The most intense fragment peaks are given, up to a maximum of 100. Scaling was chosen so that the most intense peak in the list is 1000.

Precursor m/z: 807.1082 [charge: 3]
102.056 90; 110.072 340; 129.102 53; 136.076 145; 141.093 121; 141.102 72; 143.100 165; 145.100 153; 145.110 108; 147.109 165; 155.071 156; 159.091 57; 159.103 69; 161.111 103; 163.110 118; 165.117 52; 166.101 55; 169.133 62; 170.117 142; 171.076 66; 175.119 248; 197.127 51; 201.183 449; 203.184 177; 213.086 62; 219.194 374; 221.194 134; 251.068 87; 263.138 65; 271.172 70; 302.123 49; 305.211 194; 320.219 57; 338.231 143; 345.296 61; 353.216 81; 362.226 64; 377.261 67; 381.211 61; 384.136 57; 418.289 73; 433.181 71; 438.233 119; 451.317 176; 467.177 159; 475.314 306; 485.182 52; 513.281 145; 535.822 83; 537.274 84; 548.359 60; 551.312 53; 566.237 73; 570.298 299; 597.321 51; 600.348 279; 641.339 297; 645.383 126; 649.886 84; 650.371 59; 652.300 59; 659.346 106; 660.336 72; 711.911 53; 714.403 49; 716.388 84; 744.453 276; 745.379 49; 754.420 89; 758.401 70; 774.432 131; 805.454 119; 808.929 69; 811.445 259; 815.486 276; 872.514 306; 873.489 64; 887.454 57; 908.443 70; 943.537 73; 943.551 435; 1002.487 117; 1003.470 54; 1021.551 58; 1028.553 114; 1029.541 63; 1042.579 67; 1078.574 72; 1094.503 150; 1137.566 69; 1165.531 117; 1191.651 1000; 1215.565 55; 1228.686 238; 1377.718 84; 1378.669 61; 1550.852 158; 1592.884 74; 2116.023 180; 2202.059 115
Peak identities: y1 +R (175.119), y5 (513.281), y6 +G (570.298), y7 +A (641.339), y8 +I (754.420), y9 +G (811.445), y13 (1191.651), y15 +GE (1377.718), y23^2 (1029.541), b2 +[+304.2054]-GL (475.314), b4 +P[+15.9949]G (645.383), b5 +V (744.453), b6 +A (815.486), b7 +G (872.514), b8 +A (943.551), b11 +VGE (1228.686), int P[+15.9949]GPL (381.211), int P[+15.9949]GPLG (438.233), immonium E (102.056), tag ion (305.211)
Leading candidate: [+304.2054]-GLP[+15.9949]GVAGAVGEP[+15.9949]GPLGIAGPP[+15.9949]GAR
Estimated confidence: fair, 65%
Precursor neutral mass: 2418.303 Da

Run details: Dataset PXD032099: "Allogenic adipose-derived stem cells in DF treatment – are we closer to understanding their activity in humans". Taxonomy: Homo sapiens. Sample conditions: material: wound scraping; clinical group: neuropathic diabetic foot ulcer. Enzymatic digestion was performed using trypsin. Acquisition instrument: Q Exactive. Processing: isotope clusters collapsed and converted to charge 1; other peaks left as measured.